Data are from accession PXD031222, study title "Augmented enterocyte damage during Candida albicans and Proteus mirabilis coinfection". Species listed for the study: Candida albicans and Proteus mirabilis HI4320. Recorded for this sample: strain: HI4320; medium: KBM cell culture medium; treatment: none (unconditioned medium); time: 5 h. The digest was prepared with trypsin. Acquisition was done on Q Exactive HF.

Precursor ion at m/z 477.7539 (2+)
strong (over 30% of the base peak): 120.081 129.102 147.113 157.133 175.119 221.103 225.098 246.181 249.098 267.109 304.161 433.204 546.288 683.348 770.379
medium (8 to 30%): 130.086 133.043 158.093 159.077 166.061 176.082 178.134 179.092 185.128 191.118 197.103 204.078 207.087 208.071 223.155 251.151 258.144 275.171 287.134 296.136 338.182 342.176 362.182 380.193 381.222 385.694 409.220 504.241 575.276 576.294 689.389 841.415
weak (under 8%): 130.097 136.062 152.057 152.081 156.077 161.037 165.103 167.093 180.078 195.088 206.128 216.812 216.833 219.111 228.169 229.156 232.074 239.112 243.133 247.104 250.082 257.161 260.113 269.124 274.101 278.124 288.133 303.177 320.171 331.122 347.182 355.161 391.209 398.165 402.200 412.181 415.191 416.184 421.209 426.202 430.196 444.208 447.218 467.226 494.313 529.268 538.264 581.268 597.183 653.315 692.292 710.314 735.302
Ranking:
1. LASHIEER, 99%
Mass error: +0.2 ppm | Matched intensity: 42% | Cleavages seen: 7 of 7 | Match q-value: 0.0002 | Species: Proteus mirabilis | Measured neutral mass: 953.493 Da | Order taken from the database: none
Peak assignments: a2+ 157.133 | y1-NH3+ 158.093 | y1+ 175.119 | b2+ 185.128 | int(ASH-H2O) 278.124 | y2-NH3+ 287.134 | int(ASH) 296.136 | y2+ 304.161 | int(SHI-H2O) 320.171 | int(SHI) 338.182 | y5++ 342.176 | int(HIE-H2O) 362.182 | int(HIE) 380.193 | a4+ 381.222 | y6++ 385.694 | b4-H2O+ 391.209 | b4+ 409.220 | y3-H2O+ 415.191 | y7++ 421.209 | y3+ 433.204 | int(SHIE) 467.226 | y4+ 546.288 | y5+ 683.348 | y6+ 770.379 | y7+ 841.415